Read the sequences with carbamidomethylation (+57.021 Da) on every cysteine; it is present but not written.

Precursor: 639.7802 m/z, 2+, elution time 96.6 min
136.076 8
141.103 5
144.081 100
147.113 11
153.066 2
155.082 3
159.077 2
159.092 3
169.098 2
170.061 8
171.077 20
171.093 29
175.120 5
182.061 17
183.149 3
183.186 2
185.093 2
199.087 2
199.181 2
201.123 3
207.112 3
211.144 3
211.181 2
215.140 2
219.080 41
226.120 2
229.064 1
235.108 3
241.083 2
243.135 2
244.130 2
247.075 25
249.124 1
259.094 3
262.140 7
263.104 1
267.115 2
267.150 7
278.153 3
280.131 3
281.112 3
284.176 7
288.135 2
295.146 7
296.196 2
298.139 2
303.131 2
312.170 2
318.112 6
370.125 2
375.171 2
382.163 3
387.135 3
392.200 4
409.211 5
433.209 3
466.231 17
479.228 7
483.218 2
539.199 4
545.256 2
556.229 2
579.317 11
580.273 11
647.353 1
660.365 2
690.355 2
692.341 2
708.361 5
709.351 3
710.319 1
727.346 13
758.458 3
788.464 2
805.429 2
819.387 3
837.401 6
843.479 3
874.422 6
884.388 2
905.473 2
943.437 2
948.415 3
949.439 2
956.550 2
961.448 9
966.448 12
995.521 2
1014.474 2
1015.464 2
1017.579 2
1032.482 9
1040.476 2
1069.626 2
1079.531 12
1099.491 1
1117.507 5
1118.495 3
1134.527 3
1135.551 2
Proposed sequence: DMASFFTSNMK (prob. 99%)
Modified residues: none
Molecular formula: C55H83N13O18S2
Monoisotopic mass: 1277.5420 Da
Precursor mass error: +3.0 ppm
Share of listed intensity explained: 27%
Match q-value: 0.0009
Measured neutral mass: 1277.546 Da
Termini: one end was not made by the enzyme
Order not shown by the fragments: D1-M2
Assignments:
ion	m/z
a2	219.08
b2	247.08
y6	727.35
y5	580.27
y1	147.11
y8	961.45
y9	1032.48
y4	479.23
y7	874.42
b3	318.11
y3	392.20
y2	278.15
b4-H2O	387.14
y3-NH3	375.17
internal TSN	303.13
y8-H2O	943.44
y9-NH3	1015.46
y9-H2O	1014.47
y6-NH3	710.32
b2-H2O	229.06

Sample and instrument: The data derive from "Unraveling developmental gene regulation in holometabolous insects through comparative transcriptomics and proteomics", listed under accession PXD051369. Species of origin: Bombyx mori. Conditions of this sample: material: whole animal; time: pupa, day 3 post-pupation; stage: pupa. Protease used: trypsin. Peptides were fragmented with HCD and the spectra were recorded on Orbitrap Exploris 480.